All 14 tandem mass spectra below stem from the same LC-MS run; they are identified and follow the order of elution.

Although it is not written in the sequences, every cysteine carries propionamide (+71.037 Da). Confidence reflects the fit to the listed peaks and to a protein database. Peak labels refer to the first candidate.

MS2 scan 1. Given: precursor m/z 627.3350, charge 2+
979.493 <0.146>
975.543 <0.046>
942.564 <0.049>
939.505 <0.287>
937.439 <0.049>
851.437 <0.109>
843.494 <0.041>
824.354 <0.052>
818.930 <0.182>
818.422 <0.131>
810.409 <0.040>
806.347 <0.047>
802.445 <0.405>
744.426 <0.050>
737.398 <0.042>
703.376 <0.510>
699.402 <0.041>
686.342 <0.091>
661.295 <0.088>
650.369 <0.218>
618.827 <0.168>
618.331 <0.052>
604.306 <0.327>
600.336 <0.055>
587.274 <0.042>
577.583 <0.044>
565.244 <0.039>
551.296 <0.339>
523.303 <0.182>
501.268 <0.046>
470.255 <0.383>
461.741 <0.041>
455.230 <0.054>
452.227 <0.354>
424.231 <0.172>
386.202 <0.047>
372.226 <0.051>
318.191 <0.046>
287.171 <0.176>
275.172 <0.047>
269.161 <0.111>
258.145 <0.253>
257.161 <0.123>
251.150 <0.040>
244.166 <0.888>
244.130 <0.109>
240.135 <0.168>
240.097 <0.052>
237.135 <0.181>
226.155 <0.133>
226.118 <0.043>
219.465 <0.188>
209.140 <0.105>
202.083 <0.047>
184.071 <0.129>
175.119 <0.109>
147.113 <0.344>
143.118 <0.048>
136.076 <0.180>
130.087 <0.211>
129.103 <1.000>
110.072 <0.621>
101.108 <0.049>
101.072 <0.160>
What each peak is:
101.072 → imm(Q)
101.108 → imm(K)
110.072 → imm(H)
129.103 → y1-H2O
130.087 → y1-NH3
147.113 → y1
184.071 → b3-H2O
202.083 → b3
209.140 → internal HV-CO
237.135 → internal HV
251.150 → internal IH
257.161 → y2-H2O
258.145 → y2-NH3
275.172 → y2
386.202 → y3-NH3
424.231 → a5
452.227 → b5
461.741 → y8-NH3²⁺
470.255 → y8²⁺
523.303 → a6
551.296 → b6
604.306 → y5
618.331 → p-H2O²⁺
618.827 → p-NH3²⁺
650.369 → b7
703.376 → y6
737.398 → b8
802.445 → y7
851.437 → b9
939.505 → y8
979.493 → b10
Match: GSGIHVVSNQQK
ID confidence: 99%

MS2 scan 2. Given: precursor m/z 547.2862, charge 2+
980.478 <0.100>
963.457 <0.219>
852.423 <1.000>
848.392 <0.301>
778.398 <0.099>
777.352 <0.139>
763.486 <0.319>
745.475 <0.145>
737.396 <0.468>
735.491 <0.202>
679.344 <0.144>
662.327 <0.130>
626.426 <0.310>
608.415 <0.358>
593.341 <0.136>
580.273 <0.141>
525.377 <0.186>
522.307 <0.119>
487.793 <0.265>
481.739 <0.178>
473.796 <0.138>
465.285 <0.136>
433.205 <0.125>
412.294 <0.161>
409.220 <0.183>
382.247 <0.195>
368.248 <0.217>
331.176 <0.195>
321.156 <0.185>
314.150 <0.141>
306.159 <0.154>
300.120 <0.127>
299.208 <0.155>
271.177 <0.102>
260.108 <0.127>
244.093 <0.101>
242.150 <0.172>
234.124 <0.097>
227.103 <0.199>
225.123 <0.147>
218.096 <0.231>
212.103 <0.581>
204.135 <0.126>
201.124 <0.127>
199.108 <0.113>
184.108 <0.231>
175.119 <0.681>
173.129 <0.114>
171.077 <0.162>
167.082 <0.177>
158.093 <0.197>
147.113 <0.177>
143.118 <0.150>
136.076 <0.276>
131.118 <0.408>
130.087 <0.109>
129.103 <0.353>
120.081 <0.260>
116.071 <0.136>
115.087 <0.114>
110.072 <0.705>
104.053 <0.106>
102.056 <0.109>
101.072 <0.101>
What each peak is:
101.072 → imm(Q)
136.076 → imm(Y)
158.093 → y1-NH3
175.119 → y1
225.123 → b2-NH3
242.150 → b2
321.156 → y2-NH3
409.220 → y3
481.739 → y9-H2O²⁺
522.307 → y4
593.341 → y5
737.396 → y7
852.423 → y8
963.457 → y9-NH3
980.478 → y9
Match: LQDGSAIAYR
ID confidence: 99%

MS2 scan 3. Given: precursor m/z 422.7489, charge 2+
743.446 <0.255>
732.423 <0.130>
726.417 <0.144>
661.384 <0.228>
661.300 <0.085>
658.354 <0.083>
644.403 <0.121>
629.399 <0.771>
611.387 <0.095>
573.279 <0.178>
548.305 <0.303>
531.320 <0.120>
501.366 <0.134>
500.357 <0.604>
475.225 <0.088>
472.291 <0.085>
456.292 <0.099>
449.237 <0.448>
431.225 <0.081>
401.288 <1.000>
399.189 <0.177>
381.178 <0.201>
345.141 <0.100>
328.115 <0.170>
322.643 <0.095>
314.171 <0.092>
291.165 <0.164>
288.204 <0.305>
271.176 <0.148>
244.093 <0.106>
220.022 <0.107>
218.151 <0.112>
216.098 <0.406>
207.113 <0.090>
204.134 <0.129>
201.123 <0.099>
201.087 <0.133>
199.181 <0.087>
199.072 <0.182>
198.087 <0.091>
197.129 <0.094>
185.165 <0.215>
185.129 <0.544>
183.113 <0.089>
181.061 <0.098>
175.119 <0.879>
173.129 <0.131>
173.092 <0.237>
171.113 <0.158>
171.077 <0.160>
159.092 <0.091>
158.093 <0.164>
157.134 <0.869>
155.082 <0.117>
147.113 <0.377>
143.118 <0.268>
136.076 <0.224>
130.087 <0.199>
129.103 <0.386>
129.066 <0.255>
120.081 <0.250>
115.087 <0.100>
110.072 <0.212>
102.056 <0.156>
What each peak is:
102.056 → imm(E)
158.093 → y1-NH3
175.119 → y1
198.087 → b2-H2O
199.072 → b2-NH3
216.098 → b2
271.176 → y2-NH3
288.204 → y2
328.115 → b3-NH3
345.141 → b3
401.288 → y3
500.357 → y4
611.387 → y5-H2O
629.399 → y5
726.417 → y6-NH3
743.446 → y6
Match: TNEVLLR
ID confidence: 99%

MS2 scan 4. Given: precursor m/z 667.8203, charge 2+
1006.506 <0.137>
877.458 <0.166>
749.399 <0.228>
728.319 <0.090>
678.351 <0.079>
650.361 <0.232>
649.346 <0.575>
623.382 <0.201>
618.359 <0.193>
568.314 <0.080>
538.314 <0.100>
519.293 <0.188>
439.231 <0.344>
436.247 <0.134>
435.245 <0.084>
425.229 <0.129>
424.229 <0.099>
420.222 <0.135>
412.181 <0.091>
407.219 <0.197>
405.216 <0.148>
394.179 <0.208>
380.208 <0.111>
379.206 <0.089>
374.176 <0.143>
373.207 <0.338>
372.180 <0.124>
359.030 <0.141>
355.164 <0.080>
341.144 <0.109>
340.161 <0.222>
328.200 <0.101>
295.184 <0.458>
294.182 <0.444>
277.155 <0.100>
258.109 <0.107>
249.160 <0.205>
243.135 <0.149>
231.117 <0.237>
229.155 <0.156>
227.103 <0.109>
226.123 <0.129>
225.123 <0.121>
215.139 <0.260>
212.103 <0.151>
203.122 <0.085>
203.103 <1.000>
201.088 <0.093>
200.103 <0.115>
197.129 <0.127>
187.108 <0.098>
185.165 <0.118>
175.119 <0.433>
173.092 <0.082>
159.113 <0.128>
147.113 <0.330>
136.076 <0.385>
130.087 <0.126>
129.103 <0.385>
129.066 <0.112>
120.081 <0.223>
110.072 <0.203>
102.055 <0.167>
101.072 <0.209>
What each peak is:
101.072 → a2
102.055 → imm(E)
129.066 → b2
175.119 → y1
200.103 → b3
420.222 → y4
439.231 → y8²⁺
519.293 → y5
618.359 → y6
749.399 → y7
877.458 → y8
1006.506 → y9
Match: AGAEEQMVVSASR
ID confidence: 90%

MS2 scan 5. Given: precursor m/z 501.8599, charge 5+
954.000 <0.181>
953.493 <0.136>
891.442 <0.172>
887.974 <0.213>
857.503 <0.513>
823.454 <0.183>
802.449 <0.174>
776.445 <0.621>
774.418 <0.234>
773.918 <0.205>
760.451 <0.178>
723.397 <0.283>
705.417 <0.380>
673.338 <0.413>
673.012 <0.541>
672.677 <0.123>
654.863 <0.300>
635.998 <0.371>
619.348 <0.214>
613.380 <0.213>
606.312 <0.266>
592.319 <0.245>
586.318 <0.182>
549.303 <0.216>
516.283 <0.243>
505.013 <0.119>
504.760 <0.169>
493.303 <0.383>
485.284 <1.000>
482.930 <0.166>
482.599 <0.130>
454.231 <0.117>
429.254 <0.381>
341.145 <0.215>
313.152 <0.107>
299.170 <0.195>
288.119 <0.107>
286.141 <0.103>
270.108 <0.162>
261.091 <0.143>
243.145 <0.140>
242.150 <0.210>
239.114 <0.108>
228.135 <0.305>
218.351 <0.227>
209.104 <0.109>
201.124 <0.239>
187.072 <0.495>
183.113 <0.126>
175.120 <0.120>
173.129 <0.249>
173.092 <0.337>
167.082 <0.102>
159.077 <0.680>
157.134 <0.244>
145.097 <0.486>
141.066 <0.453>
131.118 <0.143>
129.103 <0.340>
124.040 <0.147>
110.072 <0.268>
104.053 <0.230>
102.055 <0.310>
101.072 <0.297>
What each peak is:
101.072 → imm(Q)
102.055 → imm(E)
104.053 → imm(M)
110.072 → imm(H)
145.097 → internal TA-CO
159.077 → a2
173.092 → internal TA
173.129 → internal VT-CO
175.120 → y1
183.113 → internal VT-H2O
187.072 → b2
201.124 → internal VT
209.104 → internal HA
239.114 → internal TH
242.150 → internal LQ
243.145 → y4²⁺
261.091 → internal ME
270.108 → b3-H2O
288.119 → b3
341.145 → b4-H2O
429.254 → y7²⁺
454.231 → b5-H2O
482.599 → y12³⁺
482.930 → y12³⁺ isotope
485.284 → y4
493.303 → y8²⁺
516.283 → y13³⁺
549.303 → y14³⁺
592.319 → y15³⁺
613.380 → y5
619.348 → y10²⁺
635.998 → y16³⁺
654.863 → y11²⁺
723.397 → y12²⁺
760.451 → y6
773.918 → y13²⁺
774.418 → y13²⁺ isotope
823.454 → y14²⁺
857.503 → y7
887.974 → y15²⁺
953.493 → y16²⁺
954.000 → y16²⁺ isotope
Match: GETALQMEVTHAHDKPFKPVNR
ID confidence: 99%

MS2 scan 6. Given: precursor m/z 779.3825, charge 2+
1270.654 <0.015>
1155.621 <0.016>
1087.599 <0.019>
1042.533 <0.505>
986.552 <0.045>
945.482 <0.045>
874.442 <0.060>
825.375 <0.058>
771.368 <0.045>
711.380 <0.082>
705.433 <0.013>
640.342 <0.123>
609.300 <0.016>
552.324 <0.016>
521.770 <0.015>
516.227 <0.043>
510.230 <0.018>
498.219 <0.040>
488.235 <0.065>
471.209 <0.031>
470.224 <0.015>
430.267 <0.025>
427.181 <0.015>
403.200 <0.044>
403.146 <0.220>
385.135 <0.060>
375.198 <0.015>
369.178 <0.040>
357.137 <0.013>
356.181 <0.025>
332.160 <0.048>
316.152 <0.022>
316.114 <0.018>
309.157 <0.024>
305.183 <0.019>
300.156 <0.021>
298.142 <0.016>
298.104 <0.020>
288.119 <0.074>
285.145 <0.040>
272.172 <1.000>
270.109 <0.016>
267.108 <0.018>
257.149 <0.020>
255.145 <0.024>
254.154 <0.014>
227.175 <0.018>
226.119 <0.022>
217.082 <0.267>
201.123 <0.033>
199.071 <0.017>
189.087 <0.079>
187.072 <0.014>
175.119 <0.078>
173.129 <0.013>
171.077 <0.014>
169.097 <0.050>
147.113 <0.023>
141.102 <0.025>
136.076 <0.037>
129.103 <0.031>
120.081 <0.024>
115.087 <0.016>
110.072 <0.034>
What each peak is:
136.076 → imm(Y)
141.102 → internal PA-CO
169.097 → internal PA
175.119 → y1
187.072 → internal AD
189.087 → a2
199.071 → b2-H2O
217.082 → b2
255.145 → y2-NH3
270.109 → b3-H2O
272.172 → y2
288.119 → b3
298.104 → internal EAD-H2O
300.156 → internal ADL
316.114 → internal EAD
332.160 → internal PAY
369.178 → internal PVGD
385.135 → b4-H2O
403.146 → b4
403.200 → internal PAYA
488.235 → a5
498.219 → b5-H2O
516.227 → b5
521.770 → y10²⁺
640.342 → y6
711.380 → y7
874.442 → y8
945.482 → y9
1042.533 → y10
1155.621 → y11
1270.654 → y12
Match: SEADLPAYAPVGDPR
ID confidence: 99%
Probably mixed in: HESGVVTDPQTVTPATTLQEVK, 3+, precursor 779.74. Ions: y1 147.113, b2 267.108, b5 510.230, b6 609.300, b8 825.375, y9 986.552, y10 1087.599

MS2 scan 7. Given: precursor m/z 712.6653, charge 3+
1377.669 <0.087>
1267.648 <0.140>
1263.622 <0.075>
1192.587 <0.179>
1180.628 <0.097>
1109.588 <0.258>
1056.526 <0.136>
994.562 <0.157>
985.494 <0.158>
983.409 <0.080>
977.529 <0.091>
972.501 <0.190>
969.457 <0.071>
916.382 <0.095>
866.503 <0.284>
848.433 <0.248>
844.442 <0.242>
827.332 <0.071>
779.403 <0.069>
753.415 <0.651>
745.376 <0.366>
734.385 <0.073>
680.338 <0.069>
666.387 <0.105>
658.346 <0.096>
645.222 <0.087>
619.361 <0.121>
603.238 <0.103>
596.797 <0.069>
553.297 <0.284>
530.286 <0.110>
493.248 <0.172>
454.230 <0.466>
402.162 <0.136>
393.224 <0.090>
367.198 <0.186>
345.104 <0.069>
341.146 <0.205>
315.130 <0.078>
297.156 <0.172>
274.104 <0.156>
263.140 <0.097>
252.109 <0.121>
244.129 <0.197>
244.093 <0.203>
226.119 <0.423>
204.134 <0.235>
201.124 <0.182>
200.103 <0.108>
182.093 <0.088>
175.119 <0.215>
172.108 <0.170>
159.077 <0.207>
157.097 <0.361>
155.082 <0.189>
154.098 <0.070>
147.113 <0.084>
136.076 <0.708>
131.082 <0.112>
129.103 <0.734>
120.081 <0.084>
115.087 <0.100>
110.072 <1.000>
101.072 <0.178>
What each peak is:
101.072 → a1
110.072 → imm(H)
120.081 → imm(F)
136.076 → imm(Y)
172.108 → a2
175.119 → y1
182.093 → b2-H2O
200.103 → b2
297.156 → b3
315.130 → internal DAAG
341.146 → internal PQD
393.224 → y3
530.286 → y4
596.797 → y10²⁺
603.238 → internal PQDFD
658.346 → y5
745.376 → y6
844.442 → y7
972.501 → y8
1192.587 → y10
1263.622 → y11
Match: QAPQDFDAAGYQVSQHFAR
ID confidence: 90%
Probably mixed in: GVSADQISIVSYGK, 2+, precursor 712.38. Ions: y1 147.113, b2 157.097, y2 204.134, b3 244.129, y3 367.198, y4 454.230, y5 553.297, y6 666.387, y7 753.415, y8 866.503, y9 994.562, y10 1109.588, y11 1180.628, y12 1267.648

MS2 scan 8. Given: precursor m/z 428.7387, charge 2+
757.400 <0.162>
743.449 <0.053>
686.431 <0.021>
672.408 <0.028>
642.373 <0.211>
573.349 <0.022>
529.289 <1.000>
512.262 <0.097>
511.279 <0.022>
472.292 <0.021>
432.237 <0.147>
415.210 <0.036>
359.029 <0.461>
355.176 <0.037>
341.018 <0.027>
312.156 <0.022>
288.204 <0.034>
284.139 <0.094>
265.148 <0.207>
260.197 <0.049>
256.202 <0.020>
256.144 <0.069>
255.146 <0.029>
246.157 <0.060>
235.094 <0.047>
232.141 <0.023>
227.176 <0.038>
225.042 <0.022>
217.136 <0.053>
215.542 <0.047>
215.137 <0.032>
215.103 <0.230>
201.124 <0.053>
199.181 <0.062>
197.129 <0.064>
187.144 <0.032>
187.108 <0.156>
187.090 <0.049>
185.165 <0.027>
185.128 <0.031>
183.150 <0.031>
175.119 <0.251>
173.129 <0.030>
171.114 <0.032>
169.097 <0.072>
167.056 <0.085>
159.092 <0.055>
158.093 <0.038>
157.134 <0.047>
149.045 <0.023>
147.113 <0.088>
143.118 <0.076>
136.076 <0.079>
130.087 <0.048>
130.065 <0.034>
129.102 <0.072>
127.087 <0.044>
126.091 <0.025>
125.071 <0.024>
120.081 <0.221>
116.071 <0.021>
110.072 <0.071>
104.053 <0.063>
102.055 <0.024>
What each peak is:
158.093 → y1-NH3
159.092 → imm(W)
175.119 → y1
187.108 → a2
215.103 → b2
246.157 → y2
256.144 → internal PW-CO
265.148 → y4²⁺
284.139 → internal PW
355.176 → internal PWA
415.210 → y3-NH3
432.237 → y3
511.279 → y4-H2O
512.262 → y4-NH3
529.289 → y4
642.373 → y5
757.400 → y6
Match: VDIPWAR
ID confidence: 99%

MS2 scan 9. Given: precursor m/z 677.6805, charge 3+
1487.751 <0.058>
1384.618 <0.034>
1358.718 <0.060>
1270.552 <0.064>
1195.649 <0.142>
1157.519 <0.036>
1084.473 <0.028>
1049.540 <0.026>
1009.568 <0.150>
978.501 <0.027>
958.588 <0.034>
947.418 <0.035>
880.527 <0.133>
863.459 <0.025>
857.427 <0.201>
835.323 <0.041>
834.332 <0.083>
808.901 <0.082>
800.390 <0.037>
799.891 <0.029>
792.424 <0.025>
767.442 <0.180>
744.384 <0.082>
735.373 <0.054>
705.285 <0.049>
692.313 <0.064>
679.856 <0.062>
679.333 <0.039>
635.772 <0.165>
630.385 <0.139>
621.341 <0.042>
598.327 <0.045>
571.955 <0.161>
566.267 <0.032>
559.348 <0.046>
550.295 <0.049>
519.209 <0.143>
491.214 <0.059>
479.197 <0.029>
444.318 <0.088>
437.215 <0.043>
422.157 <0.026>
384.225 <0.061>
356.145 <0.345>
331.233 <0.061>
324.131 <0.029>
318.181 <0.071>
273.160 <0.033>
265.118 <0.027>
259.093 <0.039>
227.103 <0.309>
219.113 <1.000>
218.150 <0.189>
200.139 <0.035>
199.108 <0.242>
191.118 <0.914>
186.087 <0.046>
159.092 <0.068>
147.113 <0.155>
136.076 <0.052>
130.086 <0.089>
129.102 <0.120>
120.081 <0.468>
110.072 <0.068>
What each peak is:
110.072 → imm(H)
120.081 → imm(F)
129.102 → y1-H2O
130.086 → y1-NH3
136.076 → imm(Y)
147.113 → y1
159.092 → imm(W)
191.118 → a2
199.108 → internal PE-CO
200.139 → y2-H2O
218.150 → y2
219.113 → b2
227.103 → internal PE
259.093 → internal EE
318.181 → b3
324.131 → internal HAD
331.233 → y3
356.145 → internal PEE
384.225 → y7²⁺
422.157 → internal EEY
437.215 → internal LHAD
444.318 → y4
519.209 → internal PEEY
559.348 → y5
571.955 → y14³⁺
598.327 → y10²⁺
630.385 → y6
679.856 → y11²⁺
705.285 → internal PEEYW
735.373 → y12-H2O²⁺
744.384 → y12²⁺
767.442 → y7
799.891 → y13-H2O²⁺
800.390 → y13-NH3²⁺
808.901 → y13²⁺
834.332 → internal PEEYWE
857.427 → y14²⁺
880.527 → y8
1009.568 → y9
1195.649 → y10
1358.718 → y11
1487.751 → y12
Match: AFVPEEYWELHADLLAK
ID confidence: 99%

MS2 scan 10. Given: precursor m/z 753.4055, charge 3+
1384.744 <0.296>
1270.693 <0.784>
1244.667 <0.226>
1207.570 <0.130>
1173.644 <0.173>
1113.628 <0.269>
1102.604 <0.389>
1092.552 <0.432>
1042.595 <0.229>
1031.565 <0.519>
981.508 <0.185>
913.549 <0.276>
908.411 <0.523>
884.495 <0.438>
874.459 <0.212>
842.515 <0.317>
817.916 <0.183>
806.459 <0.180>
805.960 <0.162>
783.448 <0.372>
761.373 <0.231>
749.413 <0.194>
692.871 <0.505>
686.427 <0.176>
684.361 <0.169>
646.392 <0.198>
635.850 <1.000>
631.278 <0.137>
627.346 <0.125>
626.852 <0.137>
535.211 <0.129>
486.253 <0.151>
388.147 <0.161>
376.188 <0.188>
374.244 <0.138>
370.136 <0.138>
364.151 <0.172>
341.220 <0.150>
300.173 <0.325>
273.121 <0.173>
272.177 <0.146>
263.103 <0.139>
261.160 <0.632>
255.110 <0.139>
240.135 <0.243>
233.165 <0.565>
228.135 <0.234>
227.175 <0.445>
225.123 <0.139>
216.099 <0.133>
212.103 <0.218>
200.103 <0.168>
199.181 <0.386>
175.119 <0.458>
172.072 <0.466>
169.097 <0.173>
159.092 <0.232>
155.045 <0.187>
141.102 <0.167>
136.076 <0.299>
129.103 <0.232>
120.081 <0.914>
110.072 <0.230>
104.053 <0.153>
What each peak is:
110.072 → imm(H)
120.081 → imm(F)
141.102 → internal PA-CO
155.045 → b2-NH3
169.097 → internal PA
172.072 → b2
175.119 → y1
199.181 → internal IL-CO
212.103 → internal NP
216.099 → internal NT
227.175 → internal IL
228.135 → internal IN
240.135 → internal PAA
255.110 → b3-H2O
263.103 → internal DF
273.121 → b3
341.220 → internal LIN
364.151 → internal TDF
370.136 → b4-H2O
374.244 → internal FIL
376.188 → internal DFI
388.147 → b4
535.211 → b5
631.278 → b6-NH3
635.850 → y12²⁺
646.392 → y6
684.361 → y13-NH3²⁺
692.871 → y13²⁺
749.413 → y14²⁺
783.448 → y7
805.960 → y15²⁺
806.459 → y15²⁺ isotope
884.495 → y8
1031.565 → y9
1102.604 → y10
1173.644 → y11
1270.693 → y12
1384.744 → y13
Match: GNTDFILINPAAFTHTSVALR
ID confidence: 99%
Probably mixed in: FLMAEAGVLVAEVR, 2+, precursor 752.91. Ions: b2 261.160, y8 842.515, y9 913.549, y10 1042.595, y11 1113.628, y12 1244.667

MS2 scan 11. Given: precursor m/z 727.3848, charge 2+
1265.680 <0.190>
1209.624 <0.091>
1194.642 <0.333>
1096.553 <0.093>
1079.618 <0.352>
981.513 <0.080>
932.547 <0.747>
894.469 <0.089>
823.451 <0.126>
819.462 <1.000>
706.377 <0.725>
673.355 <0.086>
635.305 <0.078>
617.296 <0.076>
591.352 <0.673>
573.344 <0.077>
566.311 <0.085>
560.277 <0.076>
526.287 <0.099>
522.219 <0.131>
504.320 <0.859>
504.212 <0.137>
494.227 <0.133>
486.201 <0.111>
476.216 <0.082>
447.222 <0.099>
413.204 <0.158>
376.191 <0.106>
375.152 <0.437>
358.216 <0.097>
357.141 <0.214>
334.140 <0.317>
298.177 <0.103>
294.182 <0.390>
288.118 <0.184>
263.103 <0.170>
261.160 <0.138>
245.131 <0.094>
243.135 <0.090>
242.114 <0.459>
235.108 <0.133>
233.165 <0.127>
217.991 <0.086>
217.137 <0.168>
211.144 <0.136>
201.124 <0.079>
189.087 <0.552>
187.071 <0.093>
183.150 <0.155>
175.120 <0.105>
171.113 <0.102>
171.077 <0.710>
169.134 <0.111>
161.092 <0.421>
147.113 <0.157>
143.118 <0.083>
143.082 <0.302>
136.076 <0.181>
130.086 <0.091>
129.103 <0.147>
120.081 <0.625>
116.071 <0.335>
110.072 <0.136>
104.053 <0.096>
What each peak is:
120.081 → imm(F)
129.103 → y1-H2O
130.086 → y1-NH3
147.113 → y1
161.092 → a2
171.077 → b2-H2O
183.150 → internal PL-CO
187.071 → internal AD
189.087 → b2
211.144 → internal PL
233.165 → internal FL-CO
235.108 → internal DF-CO
242.114 → b3-H2O
261.160 → internal FL
263.103 → internal DF
288.118 → internal TAD
294.182 → y2
298.177 → internal SPL
334.140 → internal ADF
357.141 → b4-H2O
358.216 → internal PLF
375.152 → b4
413.204 → internal IDSP
447.222 → internal ADFL
494.227 → a5
504.212 → b5-H2O
504.320 → y4
522.219 → b5
573.344 → y5-H2O
591.352 → y5
617.296 → b6-H2O
635.305 → b6
706.377 → y6
819.462 → y7
932.547 → y8
1079.618 → y9
1194.642 → y10
1265.680 → y11
Match: STADFLIDSPLFK
ID confidence: 99%

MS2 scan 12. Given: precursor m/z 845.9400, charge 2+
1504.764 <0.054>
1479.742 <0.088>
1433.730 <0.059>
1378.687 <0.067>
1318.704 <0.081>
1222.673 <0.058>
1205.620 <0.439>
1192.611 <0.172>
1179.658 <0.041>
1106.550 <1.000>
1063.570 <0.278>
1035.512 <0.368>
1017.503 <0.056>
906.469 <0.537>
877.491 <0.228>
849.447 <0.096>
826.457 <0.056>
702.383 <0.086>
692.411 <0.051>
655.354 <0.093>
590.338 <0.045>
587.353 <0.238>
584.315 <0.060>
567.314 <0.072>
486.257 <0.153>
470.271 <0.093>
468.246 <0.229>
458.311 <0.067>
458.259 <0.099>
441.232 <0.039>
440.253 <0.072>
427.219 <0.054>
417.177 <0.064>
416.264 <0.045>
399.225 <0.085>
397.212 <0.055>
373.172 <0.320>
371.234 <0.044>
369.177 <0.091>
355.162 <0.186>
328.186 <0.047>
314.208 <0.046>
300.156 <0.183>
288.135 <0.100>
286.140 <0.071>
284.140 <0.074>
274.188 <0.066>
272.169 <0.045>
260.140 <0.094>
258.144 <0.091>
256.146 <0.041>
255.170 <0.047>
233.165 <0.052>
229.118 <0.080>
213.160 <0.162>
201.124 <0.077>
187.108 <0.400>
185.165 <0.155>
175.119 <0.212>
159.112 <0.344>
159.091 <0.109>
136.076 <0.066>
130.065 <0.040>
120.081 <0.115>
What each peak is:
120.081 → imm(F)
159.112 → a2
175.119 → y1
185.165 → internal LV-CO
187.108 → b2
201.124 → internal DL-CO
213.160 → internal LV
229.118 → internal DL
258.144 → b3
274.188 → y2
286.140 → internal VAD
300.156 → internal ADL
328.186 → internal DLV
355.162 → b4-H2O
373.172 → b4
399.225 → internal VADL
458.259 → a5
458.311 → y4
468.246 → b5-H2O
486.257 → b5
567.314 → b6-H2O
587.353 → y5
702.383 → y6
849.447 → y7
906.469 → y8
1017.503 → y9-H2O
1035.512 → y9
1106.550 → y10
1205.620 → y11
1318.704 → y12
1433.730 → y13
1504.764 → y14
Match: SVADLVAEGFDEAIVR
ID confidence: 99%

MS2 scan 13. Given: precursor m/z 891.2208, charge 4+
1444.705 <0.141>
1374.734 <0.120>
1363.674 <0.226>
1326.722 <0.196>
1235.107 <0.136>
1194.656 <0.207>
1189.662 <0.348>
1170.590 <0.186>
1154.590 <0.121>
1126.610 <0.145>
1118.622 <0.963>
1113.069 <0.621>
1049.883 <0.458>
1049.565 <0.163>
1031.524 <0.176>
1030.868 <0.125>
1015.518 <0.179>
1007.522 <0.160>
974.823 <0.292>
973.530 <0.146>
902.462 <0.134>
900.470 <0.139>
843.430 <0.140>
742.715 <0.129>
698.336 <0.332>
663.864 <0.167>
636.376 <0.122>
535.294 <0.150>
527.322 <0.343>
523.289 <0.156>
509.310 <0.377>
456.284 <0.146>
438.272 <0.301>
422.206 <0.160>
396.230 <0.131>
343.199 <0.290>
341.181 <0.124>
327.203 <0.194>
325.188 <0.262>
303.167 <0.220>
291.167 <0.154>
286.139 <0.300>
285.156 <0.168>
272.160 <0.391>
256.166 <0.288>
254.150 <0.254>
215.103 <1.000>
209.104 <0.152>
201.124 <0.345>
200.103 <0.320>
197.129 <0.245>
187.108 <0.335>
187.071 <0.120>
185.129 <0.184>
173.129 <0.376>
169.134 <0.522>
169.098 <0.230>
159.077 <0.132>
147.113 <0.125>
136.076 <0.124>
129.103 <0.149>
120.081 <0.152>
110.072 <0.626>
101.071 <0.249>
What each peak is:
101.071 → imm(Q)
110.072 → imm(H)
129.103 → y1-H2O
136.076 → imm(Y)
147.113 → y1
169.134 → internal PV-CO
173.129 → a2
185.129 → internal LA
197.129 → internal PV
201.124 → b2
209.104 → internal AH
254.150 → b3-H2O
256.166 → internal LAA
272.160 → b3
291.167 → y3
325.188 → b4-H2O
327.203 → internal AALA
341.181 → internal PVGS
343.199 → b4
422.206 → y4
438.272 → b5-H2O
456.284 → b5
509.310 → b6-H2O
527.322 → b6
535.294 → y5
843.430 → y15²⁺
902.462 → y8
974.823 → y27³⁺
1007.522 → y18²⁺
1113.069 → y20²⁺
1170.590 → y21²⁺
1235.107 → y22²⁺
1363.674 → y25²⁺
1444.705 → y12
Match: SLAALALPVGSLEDPNSQLGLAHYLEHMVLMGSK
ID confidence: 99%

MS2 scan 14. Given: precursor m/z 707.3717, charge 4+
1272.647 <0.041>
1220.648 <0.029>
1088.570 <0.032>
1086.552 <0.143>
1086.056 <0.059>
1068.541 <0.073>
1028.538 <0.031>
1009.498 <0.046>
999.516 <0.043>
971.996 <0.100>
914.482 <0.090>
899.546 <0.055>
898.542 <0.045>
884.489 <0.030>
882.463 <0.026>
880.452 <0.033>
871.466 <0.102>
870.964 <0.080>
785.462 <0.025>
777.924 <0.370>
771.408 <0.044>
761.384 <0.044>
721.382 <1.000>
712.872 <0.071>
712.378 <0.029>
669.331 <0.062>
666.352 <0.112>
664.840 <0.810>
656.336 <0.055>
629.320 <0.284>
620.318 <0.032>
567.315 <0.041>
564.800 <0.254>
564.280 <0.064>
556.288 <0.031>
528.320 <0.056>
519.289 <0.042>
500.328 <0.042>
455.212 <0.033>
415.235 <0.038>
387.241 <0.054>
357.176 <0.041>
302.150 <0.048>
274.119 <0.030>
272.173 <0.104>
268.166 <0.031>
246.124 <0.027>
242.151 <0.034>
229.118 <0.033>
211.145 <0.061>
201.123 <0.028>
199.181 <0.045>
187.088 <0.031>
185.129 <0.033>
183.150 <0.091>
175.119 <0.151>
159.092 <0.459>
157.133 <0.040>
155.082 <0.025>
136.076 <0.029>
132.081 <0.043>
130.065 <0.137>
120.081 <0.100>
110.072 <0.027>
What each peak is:
110.072 → imm(H)
120.081 → imm(F)
136.076 → imm(Y)
155.082 → internal GP
157.133 → internal LA-CO
159.092 → imm(W)
175.119 → y1
183.150 → internal PL-CO
185.129 → internal LA
187.088 → b2-H2O
201.123 → internal DI-CO
211.145 → internal PL
229.118 → internal DI
242.151 → internal LQ
246.124 → internal SW-CO
268.166 → internal GPL
274.119 → internal SW
302.150 → b3
357.176 → internal LQD
387.241 → a4
415.235 → b4
500.328 → a5
528.320 → b5
556.288 → y9-NH3²⁺
564.280 → y4
564.800 → y9²⁺
567.315 → internal PLLQD
620.318 → y10-H2O²⁺
629.320 → y10²⁺
664.840 → y11²⁺
712.378 → y12-H2O²⁺
712.872 → y12-NH3²⁺
721.382 → y12²⁺
771.408 → b7
777.924 → y13²⁺
870.964 → y14²⁺
871.466 → y14²⁺ isotope
884.489 → b8
914.482 → y15²⁺
971.996 → y16²⁺
999.516 → b9
1028.538 → y17²⁺
1068.541 → b10-H2O
1086.056 → y18²⁺
1086.552 → b10
Match: FGPLLQDIDSWLLAEGTHLRPYER
ID confidence: 99%

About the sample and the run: The digesting enzyme was trypsin. Mass spectrometer: Q Exactive.